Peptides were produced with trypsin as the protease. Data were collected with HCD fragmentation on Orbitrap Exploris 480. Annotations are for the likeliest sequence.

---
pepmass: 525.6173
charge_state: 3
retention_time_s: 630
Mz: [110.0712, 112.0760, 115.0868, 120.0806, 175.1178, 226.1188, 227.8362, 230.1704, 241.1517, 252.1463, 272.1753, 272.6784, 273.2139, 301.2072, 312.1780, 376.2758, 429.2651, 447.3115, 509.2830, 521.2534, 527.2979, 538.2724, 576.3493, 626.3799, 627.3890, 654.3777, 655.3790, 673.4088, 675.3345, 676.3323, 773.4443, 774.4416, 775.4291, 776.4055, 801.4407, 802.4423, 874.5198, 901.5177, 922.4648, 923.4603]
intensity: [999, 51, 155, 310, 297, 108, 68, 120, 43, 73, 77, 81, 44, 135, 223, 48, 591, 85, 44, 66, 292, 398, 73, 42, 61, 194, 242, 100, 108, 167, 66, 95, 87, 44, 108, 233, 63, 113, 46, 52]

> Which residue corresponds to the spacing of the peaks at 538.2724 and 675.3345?
The match is histidine (H): gap 137.0621, residue mass 137.0589.

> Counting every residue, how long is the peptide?
11 residues.

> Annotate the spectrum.
110.0712 (imm. H), 120.0806 (imm. F), 175.1178 (y1), 226.1188 (int(QP)), 230.1704 (tag ion), 273.2139 (a1), 301.2072 (b1), 312.1780 (y2), 429.2651 (b2), 538.2724 (y4), 626.3799 (a4), 654.3777 (b4), 675.3345 (y5), 773.4443 (a5), 801.4407 (b5)

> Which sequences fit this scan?
[+229.1629]-AQPQFVHPEHR
ID confidence: confident, 99%